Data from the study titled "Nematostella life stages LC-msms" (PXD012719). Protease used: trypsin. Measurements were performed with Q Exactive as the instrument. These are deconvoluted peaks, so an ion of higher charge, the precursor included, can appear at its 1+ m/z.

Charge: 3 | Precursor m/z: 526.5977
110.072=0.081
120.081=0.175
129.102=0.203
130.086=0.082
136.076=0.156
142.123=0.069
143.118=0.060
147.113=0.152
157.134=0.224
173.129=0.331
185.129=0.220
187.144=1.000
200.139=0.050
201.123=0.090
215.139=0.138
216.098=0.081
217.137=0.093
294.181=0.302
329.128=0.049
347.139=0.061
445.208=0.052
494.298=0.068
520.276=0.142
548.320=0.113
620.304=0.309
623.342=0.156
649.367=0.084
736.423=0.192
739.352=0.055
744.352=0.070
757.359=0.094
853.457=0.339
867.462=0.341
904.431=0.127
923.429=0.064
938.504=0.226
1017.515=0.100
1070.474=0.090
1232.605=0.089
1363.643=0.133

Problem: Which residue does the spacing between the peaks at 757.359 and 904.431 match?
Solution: The match is phenylalanine (F): gap 147.072, residue mass 147.068.

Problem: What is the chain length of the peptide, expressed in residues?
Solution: 13 residues.

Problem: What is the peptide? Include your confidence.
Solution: TIMSQLFHPNDFK
Certainty: 99%
Next best: n/a

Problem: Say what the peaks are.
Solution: 187.144 a_2, 620.304 y_5, 294.181 y_2, 129.102 y_1-18, 120.081 immonium F, 147.113 y_1, 215.139 b_2, 1363.643 y_11, 904.431 y_7, 1017.515 y_8, 757.359 y_6, 1232.605 y_10, 130.086 y_1-17, 110.072 immonium H, 216.098 int(SQ), 347.139 int(MSQ), 739.352 y_6-18, 329.128 int(MSQ-18)

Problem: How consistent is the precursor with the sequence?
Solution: The m/z calculates to 526.5975, so the error is +0.3 ppm.

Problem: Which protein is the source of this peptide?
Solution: TOG domain-containing protein (NEMVEDRAFT_v1g183698, A7RZB8), residues 1175 to 1187.